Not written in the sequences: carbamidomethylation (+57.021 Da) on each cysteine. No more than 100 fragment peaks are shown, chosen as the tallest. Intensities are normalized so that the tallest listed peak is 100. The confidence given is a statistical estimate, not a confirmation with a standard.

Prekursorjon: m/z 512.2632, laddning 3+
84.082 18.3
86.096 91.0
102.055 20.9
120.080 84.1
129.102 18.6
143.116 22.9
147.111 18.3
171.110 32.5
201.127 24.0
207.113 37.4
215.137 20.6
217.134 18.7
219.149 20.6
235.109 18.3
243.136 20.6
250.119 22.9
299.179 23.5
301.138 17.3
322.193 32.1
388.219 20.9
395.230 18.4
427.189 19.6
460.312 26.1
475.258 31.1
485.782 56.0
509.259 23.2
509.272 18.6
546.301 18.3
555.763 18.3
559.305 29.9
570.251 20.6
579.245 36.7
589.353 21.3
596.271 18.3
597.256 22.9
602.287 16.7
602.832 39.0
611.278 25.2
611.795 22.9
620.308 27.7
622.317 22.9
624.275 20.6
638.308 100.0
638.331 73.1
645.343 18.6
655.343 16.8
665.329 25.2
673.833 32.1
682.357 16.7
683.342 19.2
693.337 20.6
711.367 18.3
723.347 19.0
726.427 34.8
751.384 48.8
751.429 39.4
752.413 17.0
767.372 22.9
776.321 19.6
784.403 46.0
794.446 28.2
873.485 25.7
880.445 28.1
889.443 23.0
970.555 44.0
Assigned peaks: 147.111 -> y1, 395.230 -> y3, 509.272 -> y4, 638.308 -> y5, 751.384 -> y6, 880.445 -> y7, 171.110 -> b2, 655.343 -> b6, 129.102 -> y1-H2O, 620.308 -> y5-H2O, 673.833 -> y11-H2O++, 767.372 -> b7-NH3, 143.116 -> a2, 86.096 -> L/I immonium, 102.055 -> E immonium, 120.080 -> F immonium
Interpretation: AVQLENELENFTK
Confidence: high, 99%
Also possible: none in contention
Chemical formula: C67H107N17O24
Precursor error: +0.2 ppm
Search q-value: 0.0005
Organism: Homo sapiens
Order not shown by the fragments: A1-V2, Q3-N6, F11-T12

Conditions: organism=Homo sapiens. Conditions of this sample: material: induced pluripotent stem cells; strain: 32R1-P32. Peptides were generated by digestion with trypsin. Which instrument? TripleTOF 5600.